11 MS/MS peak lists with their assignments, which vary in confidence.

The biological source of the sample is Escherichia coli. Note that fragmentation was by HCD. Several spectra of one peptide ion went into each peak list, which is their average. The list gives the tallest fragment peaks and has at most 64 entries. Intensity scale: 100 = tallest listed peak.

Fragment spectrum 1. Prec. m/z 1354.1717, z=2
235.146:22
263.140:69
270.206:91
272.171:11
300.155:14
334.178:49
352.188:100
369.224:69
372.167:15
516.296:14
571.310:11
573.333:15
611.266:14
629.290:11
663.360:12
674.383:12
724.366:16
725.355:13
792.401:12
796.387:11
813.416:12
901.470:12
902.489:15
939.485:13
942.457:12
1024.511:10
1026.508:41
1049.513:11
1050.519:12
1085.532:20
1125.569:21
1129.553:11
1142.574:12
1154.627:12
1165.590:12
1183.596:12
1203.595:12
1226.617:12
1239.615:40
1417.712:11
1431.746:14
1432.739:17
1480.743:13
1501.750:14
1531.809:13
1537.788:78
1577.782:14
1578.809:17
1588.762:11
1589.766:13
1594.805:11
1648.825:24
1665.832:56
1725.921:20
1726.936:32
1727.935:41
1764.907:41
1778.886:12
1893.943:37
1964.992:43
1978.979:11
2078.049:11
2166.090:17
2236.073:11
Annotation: 272.17 (y2+ +PR); 369.22 (y3+ +P); 516.30 (y4+ +F); 663.36 (y5+ +F); 792.40 (y6+ +E); 939.49 (y7+ +F); 1026.51 (y8+ +S); 1125.57 (y9+ +V); 1239.62 (y10+ +N); 1480.74 (y12+ +QI); 1537.79 (y13+ +G); 1665.83 (y14+ +Q); 1764.91 (y15+ +V); 1893.94 (y16+ +E); 1964.99 (y17+ +A); 2078.05 (y18+ +L); 300.16 (b3+ +DAL); 1648.83 (y14-NH3+); 725.36 (b7-H2O+); 796.39 (b8-H2O+); 334.18 (internal VSF)
Top candidate: DALNQ[+0.9840]SLAEVQGQINVSFEFFPPR (likely, 80%) or DALN[+0.9840]QSLAEVQGQINVSFEFFPPR (long shot, 20%)
The site of the modification is ambiguous.
Protein match: 5,10-methylenetetrahydrofolate reductase (metF, P0AEZ1); Residues: 10-33

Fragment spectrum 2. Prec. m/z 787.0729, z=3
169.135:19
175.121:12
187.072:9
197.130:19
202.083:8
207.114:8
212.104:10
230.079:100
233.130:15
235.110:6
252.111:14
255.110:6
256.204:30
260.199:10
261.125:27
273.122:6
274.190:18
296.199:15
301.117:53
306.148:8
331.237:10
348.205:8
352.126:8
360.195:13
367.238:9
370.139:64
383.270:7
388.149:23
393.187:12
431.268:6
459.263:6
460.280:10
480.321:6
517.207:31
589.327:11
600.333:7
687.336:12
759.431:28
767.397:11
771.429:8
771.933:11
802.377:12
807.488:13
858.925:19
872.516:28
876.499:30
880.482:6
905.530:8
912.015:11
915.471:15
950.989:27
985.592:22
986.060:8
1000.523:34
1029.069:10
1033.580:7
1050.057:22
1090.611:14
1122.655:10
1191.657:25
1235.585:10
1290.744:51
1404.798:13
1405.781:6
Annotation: 260.20 (y2+ +LK); 331.24 (y3+ +A); 460.28 (y4+ +E); 589.33 (y5+ +E); 759.43 (y7+ +GI); 872.52 (y8+ +I); 985.59 (y9+ +L); 1122.66 (y10+ +H); 1290.74 (y12+ +PA); 1404.80 (y13+ +N); 771.43 (y14++ +H); 876.50 (y16++ +PL); 912.02 (y17++ +A); 187.07 (b2+ +DA); 348.21 (internal PLH); 771.93 (y14++ iso1); 1405.78 (y13+ iso1)
Top candidate: DAASF[+44.9851]APLHNPAHLIGIEEALK (near certain, 99%)
Calculated monoisotopic mass: 2358.1968 Da; Protein match: Acetate kinase (ackA, P0A6A3); Residues: 115-136

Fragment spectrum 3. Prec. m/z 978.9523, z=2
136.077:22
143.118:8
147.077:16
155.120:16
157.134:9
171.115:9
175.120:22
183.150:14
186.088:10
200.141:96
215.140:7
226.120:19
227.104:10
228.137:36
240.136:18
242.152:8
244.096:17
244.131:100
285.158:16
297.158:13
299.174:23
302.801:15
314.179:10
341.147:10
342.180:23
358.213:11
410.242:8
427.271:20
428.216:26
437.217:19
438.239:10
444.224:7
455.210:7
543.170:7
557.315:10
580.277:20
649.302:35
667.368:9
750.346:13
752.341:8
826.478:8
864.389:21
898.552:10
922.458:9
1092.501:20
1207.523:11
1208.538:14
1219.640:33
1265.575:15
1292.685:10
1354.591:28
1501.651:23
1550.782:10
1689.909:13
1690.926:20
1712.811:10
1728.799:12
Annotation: 175.12 (y1+ +R); 437.22 (y3+ +FD); 649.30 (y5+ +PD); 750.35 (y6+ +T); 864.39 (y7+ +N); 1092.50 (y9+ +DL); 1354.59 (y11+ +FD); 1501.65 (y12+ +F); 1728.80 (y15+ +GGL); 438.24 (b5-H2O+); 228.14 (internal IGG)
Top candidate: [+58.0055]-GIGGLFFDDLNTPDFDR (near certain, 99%)
Calculated monoisotopic mass: 1955.8901 Da; Protein match: Oxygen-dependent coproporphyrinogen-III oxidase (hemF, P36553); Residues: 181-197

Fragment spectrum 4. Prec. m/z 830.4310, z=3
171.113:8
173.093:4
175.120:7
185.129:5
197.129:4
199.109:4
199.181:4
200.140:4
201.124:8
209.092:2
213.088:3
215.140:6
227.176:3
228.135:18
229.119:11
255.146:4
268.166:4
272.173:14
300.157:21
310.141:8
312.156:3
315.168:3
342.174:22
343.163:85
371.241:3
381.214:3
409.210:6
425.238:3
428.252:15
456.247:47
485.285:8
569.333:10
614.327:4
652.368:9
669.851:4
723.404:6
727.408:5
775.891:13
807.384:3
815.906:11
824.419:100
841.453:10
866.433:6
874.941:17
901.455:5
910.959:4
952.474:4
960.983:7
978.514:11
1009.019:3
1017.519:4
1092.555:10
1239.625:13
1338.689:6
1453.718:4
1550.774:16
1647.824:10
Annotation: 175.12 (y1+ +R); 272.17 (y2+ +P); 371.24 (y3+ +V); 485.29 (y4+ +N); 614.33 (y5+ +E); 727.41 (y6+ +L); 841.45 (y7+ +N); 978.51 (y8+ +H); 1092.56 (y9+ +N); 1239.63 (y10+ +F); 1338.69 (y11+ +V); 669.85 (y11++); 1453.72 (y12+ +D); 1550.77 (y13+ +P); 775.89 (y13++); 1647.82 (y14+ +P); 824.42 (y14++); 874.94 (y15++ +T); 960.98 (y17++ +TA); 1017.52 (y18++ +L); 228.14 (b2+ +[+43.0058]-AL); 343.16 (b3+ +D); 456.25 (b4+ +I); 569.33 (b5+ +L); 255.15 (y2-NH3+); 866.43 (y15-NH3++); 901.46 (y16-H2O++); 952.47 (y17-NH3++); 1009.02 (y18-NH3++); 652.37 (b6-H2O+); 723.40 (b7-H2O+); 200.14 (a2+); 315.17 (a3+); 428.25 (a4+); 171.11 (internal TP-CO); 173.09 (internal TA); 197.13 (internal VP); 199.11 (internal TP); 199.18 (internal IL-CO); 201.12 (internal LD-CO); 213.09 (internal PD); 215.14 (internal LT); 227.18 (internal IL); 229.12 (internal LD); 310.14 (internal PPD); 312.16 (internal PDV); 409.21 (internal PPDV)
Top candidate: [+43.0058]-ALDILTATPPDVFNHNLENVPR (near certain, 99%)
Calculated monoisotopic mass: 2488.2710 Da; Protein match: Lipoyl synthase (lipA, P60716); Residues: 179-200

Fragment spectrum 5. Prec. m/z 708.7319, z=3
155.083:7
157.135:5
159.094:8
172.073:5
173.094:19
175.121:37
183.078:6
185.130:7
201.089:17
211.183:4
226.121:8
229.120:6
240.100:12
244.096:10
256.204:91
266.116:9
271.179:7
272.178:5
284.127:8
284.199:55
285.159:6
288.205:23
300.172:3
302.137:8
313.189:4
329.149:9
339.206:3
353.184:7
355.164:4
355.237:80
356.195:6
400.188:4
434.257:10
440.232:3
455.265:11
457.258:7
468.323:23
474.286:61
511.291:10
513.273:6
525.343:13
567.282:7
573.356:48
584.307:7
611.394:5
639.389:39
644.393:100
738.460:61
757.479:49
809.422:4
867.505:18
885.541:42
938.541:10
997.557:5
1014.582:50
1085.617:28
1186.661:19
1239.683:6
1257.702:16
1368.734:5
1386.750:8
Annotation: 175.12 (y1+ +R); 288.21 (y2+ +L); 474.29 (y3+ +W); 573.36 (y4+ +V); 644.39 (y5+ +A); 757.48 (y6+ +I); 885.54 (y7+ +Q); 1014.58 (y8+ +E); 1085.62 (y9+ +A); 1186.66 (y10+ +T); 1257.70 (y11+ +A); 1386.75 (y12+ +E); 284.20 (b2+ +[+57.0215]-IL); 355.24 (b3+ +A); 468.32 (b4+ +L); 525.34 (b5+ +G); 639.39 (b6+ +N); 738.46 (b7+ +V); 867.51 (b8+ +E); 938.54 (b9+ +A); 271.18 (y2-NH3+); 457.26 (y3-NH3+); 997.56 (y8-NH3+); 1368.73 (y12-H2O+); 256.20 (a2+); 611.39 (a6+); 155.08 (internal AT-H2O); 157.14 (internal LA-CO); 172.07 (internal GN); 173.09 (internal AT); 183.08 (internal EA-H2O); 185.13 (internal LA); 201.09 (internal EA); 229.12 (internal VE); 272.18 (internal WL-CO); 284.13 (internal EAT-H2O); 285.16 (internal LGN); 300.17 (internal WL); 302.14 (internal EAT); 313.19 (internal QIA); 329.15 (internal AEQ); 356.20 (internal ALGN); 400.19 (internal GNVE); 159.09 (imm W)
Top candidate: [+57.0215]-ILALGNVEATAEQIAVWLR (near certain, 99%)
Calculated monoisotopic mass: 2123.1739 Da; Protein match: Uncharacterized protein YehS (yehS, P33355); Residues: 24-42

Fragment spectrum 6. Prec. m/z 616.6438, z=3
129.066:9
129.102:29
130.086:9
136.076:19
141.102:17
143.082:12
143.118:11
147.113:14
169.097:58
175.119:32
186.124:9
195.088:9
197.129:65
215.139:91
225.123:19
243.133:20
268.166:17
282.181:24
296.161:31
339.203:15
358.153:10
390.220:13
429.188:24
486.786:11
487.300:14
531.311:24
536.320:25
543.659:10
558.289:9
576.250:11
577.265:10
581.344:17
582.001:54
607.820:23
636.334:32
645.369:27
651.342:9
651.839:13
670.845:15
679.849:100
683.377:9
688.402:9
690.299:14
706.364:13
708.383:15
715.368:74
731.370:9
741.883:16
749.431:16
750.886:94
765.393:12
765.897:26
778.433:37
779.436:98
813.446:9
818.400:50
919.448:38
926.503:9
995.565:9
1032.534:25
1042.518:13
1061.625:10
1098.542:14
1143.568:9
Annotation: 175.12 (y1+ +R); 487.30 (y4+ +NVV); 731.37 (y6+ +DE); 818.40 (y7+ +S); 919.45 (y8+ +T); 1032.53 (y9+ +L); 243.13 (b2+ +EL); 225.12 (b2-H2O+); 296.16 (b3-H2O+); 215.14 (a2+)
Top candidate: ELAASGVM[+57.0215]LTSDENVVR (very likely, 90%)
Calculated monoisotopic mass: 1846.9095 Da; Protein match: Modulator of FtsH protease HflK (hflK, P0ABC7); Residues: 142-158

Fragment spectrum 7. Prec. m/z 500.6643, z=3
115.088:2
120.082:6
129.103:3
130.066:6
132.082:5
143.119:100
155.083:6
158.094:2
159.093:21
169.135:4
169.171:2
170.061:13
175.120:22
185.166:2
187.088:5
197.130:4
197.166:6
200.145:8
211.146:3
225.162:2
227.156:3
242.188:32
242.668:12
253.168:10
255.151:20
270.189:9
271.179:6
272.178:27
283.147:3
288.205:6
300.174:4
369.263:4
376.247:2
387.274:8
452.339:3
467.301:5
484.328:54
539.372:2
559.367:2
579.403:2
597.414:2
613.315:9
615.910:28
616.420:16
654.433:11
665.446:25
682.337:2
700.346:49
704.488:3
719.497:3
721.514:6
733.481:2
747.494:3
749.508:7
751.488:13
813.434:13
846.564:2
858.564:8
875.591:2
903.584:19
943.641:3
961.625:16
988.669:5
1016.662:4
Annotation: 175.12 (y1+ +R); 288.21 (y2+ +I); 387.27 (y3+ +V); 484.33 (y4+ +P); 242.67 (y4++); 597.41 (y5+ +L); 654.43 (y6+ +G); 751.49 (y7+ +P); 376.25 (y7++); 961.63 (y9+ +PL); 559.37 (y10++ +R); 615.91 (y11++ +I); 665.45 (y12++ +V); 539.37 (b4+); 749.51 (b6+ +PL); 846.56 (b7+ +P); 903.58 (b8+ +G); 1016.66 (b9+ +L); 158.09 (y1-NH3+); 271.18 (y2-NH3+); 369.26 (y3-H2O+); 467.30 (y4-NH3+); 143.12 (a1+); 242.19 (a2+); 721.51 (a6+); 875.59 (a8+); 988.67 (a9+); 155.08 (internal PG); 169.14 (internal PV-CO); 197.13 (internal PV); 211.15 (internal PL); 616.42 (y11++ iso1)
Top candidate: [+57.0215]-IVIRPLPGLPVIR (near certain, 99%)
Calculated monoisotopic mass: 1498.9712 Da; Protein match: Succinate dehydrogenase iron-sulfur subunit (sdhB, P07014); Residues: 89-101

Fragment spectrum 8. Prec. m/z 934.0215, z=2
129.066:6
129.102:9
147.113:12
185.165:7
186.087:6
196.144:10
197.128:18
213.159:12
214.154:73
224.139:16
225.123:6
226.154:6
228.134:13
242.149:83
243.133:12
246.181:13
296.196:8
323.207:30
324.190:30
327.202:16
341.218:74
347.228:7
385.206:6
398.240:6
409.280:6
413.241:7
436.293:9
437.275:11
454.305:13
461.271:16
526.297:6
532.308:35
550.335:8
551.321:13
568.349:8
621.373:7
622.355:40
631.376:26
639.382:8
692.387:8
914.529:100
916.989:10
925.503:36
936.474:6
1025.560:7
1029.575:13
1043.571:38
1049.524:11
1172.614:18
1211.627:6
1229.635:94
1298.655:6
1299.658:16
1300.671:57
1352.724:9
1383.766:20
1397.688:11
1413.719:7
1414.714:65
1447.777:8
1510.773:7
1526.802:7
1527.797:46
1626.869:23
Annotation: 147.11 (y1+ +K); 246.18 (y2+ +V); 1029.58 (y9+); 1383.77 (y12+ +PKE); 692.39 (y12++); 243.13 (b2+ +IE); 413.24 (b4+ +VA); 129.10 (y1-H2O+); 225.12 (b2-H2O+); 324.19 (b3-H2O+); 925.50 (prec-NH3++)
Top candidate: IEVAAPKEPITINMNVK (very likely, 90%)
Calculated monoisotopic mass: 1866.0285 Da; Protein match: Outer membrane lipoprotein YnbE (ynbE, P64448); Residues: 21-37

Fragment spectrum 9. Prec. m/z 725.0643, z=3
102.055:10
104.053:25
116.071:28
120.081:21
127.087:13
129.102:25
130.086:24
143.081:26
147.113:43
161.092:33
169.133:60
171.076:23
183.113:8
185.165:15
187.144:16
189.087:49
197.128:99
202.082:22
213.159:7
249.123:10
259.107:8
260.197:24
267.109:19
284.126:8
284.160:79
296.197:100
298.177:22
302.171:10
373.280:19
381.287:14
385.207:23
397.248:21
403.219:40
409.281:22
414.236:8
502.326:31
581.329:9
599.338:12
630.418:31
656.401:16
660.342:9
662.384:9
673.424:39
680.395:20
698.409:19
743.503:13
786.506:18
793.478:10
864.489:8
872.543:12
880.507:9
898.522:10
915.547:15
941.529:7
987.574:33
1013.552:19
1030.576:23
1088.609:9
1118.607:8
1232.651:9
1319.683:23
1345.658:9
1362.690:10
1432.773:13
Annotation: 147.11 (y1+ +K); 260.20 (y2+ +I); 373.28 (y3+ +L); 187.14 (y3++); 502.33 (y4+ +E); 630.42 (y5+ +K); 743.50 (y6+ +I); 872.54 (y7+ +E); 987.57 (y8+ +D); 1118.61 (y9+ +M); 1232.65 (y10+ +N); 1362.69 (y11+ +S[+43.0058]); 189.09 (b2+ +ST); 302.17 (b3+ +L); 403.22 (b4+ +T); 599.34 (b6+ +PV); 698.41 (b7+ +V); 941.53 (b9+ +IS[+43.0058]); 129.10 (y1-H2O+); 130.09 (y1-NH3+); 1345.66 (y11-NH3+); 171.08 (b2-H2O+); 284.16 (b3-H2O+); 385.21 (b4-H2O+); 581.33 (b6-H2O+); 680.40 (b7-H2O+); 793.48 (b8-H2O+); 161.09 (a2+); 169.13 (internal PV-CO); 185.17 (internal VI-CO); 197.13 (internal PV); 213.16 (internal VI); 296.20 (internal PVV); 298.18 (internal TPV); 397.25 (internal TPVV); 409.28 (internal PVVI); 102.06 (imm E); 104.05 (imm M)
Top candidate: STLTPVVIS[+43.0058]NMDEIKELIK (near certain, 99%)
Calculated monoisotopic mass: 2172.1712 Da; Protein match: PTS system glucose-specific EIIA component (crr, P69783); Residues: 134-152

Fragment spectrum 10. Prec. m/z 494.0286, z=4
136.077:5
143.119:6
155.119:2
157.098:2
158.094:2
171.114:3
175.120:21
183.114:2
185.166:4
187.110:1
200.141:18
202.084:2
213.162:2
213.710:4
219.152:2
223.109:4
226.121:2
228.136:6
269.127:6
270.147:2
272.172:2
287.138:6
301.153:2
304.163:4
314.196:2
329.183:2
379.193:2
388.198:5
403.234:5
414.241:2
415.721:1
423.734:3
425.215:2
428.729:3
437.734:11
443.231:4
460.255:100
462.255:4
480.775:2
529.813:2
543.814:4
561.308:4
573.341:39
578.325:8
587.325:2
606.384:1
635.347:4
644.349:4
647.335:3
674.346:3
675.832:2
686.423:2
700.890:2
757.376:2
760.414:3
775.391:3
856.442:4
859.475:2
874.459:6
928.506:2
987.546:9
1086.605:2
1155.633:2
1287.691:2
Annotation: 175.12 (y1+ +R); 304.16 (y2+ +E); 403.23 (y3+ +V); 460.26 (y4+ +G); 573.34 (y5+ +I); 686.42 (y6+ +I); 228.14 (b2+ +[+57.0215]-AV); 329.18 (b3+ +T); 674.35 (b6+ +AHH); 775.39 (b7+ +T); 388.20 (b7++); 874.46 (b8+ +V); 437.73 (b8++); 987.55 (b9+ +L); 1086.61 (b10+ +V); 543.81 (b10++); 587.33 (b11++ +S); 1287.69 (b12+ +N); 644.35 (b12++); 700.89 (b13++ +I); 158.09 (y1-NH3+); 287.14 (y2-NH3+); 443.23 (y4-NH3+); 757.38 (b7-H2O+); 379.19 (b7-H2O++); 856.44 (b8-H2O+); 428.73 (b8-H2O++); 1155.63 (b11-H2O+); 578.33 (b11-H2O++); 635.35 (b12-H2O++); 200.14 (a2+); 143.12 (internal IG-CO); 157.10 (internal GV); 171.11 (internal IG); 185.17 (internal VL-CO); 187.11 (internal VS); 202.08 (internal SN); 213.16 (internal VL); 301.15 (internal VSN); 414.24 (internal LVSN)
Top candidate: [+57.0215]-AVTAHHTVLVSNIIGVER (likely, 80%) or AVTAHH[+57.0215]TVLVSNIIGVER (long shot, 10%) or AVTAH[+57.0215]HTVLVSNIIGVER (long shot, 10%)
The site of the modification is ambiguous.
Protein match: Biosynthetic arginine decarboxylase (speA, P21170); Residues: 364-381

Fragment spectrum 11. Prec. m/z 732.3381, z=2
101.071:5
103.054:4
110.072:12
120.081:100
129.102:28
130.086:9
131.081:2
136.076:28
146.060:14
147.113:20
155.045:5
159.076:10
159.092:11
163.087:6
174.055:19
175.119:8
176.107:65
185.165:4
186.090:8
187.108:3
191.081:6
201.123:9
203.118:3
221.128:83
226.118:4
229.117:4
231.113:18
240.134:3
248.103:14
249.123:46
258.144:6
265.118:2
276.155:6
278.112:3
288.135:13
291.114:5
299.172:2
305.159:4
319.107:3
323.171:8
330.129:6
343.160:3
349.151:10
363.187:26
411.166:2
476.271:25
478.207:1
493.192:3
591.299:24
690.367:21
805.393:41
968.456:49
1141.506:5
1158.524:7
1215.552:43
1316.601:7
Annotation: 147.11 (y1+ +K); 276.16 (y2+ +E); 363.19 (y3+ +S); 476.27 (y4+ +L); 591.30 (y5+ +D); 690.37 (y6+ +V); 805.39 (y7+ +D); 968.46 (y8+ +Y); 1158.52 (y9+ +W[+3.9949]); 1215.55 (y10+ +G); 1316.60 (y11+ +T); 249.12 (b2+ +FT); 129.10 (y1-H2O+); 130.09 (y1-NH3+); 258.14 (y2-H2O+); 1141.51 (y9-NH3+); 231.11 (b2-H2O+); 288.14 (b3-H2O+); 478.21 (b4-H2O+); 221.13 (a2+); 131.08 (internal TG-CO); 159.08 (internal TG); 201.12 (internal LS); 229.12 (internal DL); 248.10 (internal GW[+3.9949]); 330.13 (internal DVD); 349.15 (internal TGW[+3.9949]); 411.17 (internal GW[+3.9949]Y); 493.19 (internal YDVD); 120.08 (imm F); 136.08 (imm Y); 159.09 (imm W)
Top candidate: FTGW[+3.9949]YDVDLSEK (near certain, 99%)
Calculated monoisotopic mass: 1462.6616 Da; Protein match: 2,3-bisphosphoglycerate-dependent phosphoglycerate mutase (gpmA, P62707); Residues: 22-33